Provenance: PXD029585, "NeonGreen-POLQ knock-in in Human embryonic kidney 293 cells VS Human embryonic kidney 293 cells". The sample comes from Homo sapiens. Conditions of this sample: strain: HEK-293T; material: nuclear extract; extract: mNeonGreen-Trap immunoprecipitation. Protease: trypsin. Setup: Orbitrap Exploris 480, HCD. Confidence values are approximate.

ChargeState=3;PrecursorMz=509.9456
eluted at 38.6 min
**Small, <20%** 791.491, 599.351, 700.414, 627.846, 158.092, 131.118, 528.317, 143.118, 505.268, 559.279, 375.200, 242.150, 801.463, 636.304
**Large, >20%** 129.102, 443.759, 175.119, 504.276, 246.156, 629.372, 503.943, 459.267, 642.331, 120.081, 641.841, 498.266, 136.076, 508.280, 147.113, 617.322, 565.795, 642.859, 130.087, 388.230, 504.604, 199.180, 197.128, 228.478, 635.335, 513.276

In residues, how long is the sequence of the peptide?
12 residues long.

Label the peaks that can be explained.
mz,ion
175.119,y1 +R
246.156,y2 +A
375.200,y3 +E
617.322,y5 +LE
443.759,y7²⁺ +LR
508.280,y8²⁺ +E
565.795,y9²⁺ +D
242.150,b2 +QL
513.276,b4 +RD
641.841,b10²⁺
158.092,y1-NH3
635.335,y10-NH3²⁺
503.943,precursor-H2O³⁺
504.276,precursor-H2O³⁺ iso1

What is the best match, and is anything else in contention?
QLRDELRLEEAR, 99%
Probably mixed in: KGTGIAAQTAGIAAAAR [z=3] - y4 388.230, y5 459.267, b6 528.317, b7 599.351, y7 629.372, y8 700.414, y9 801.463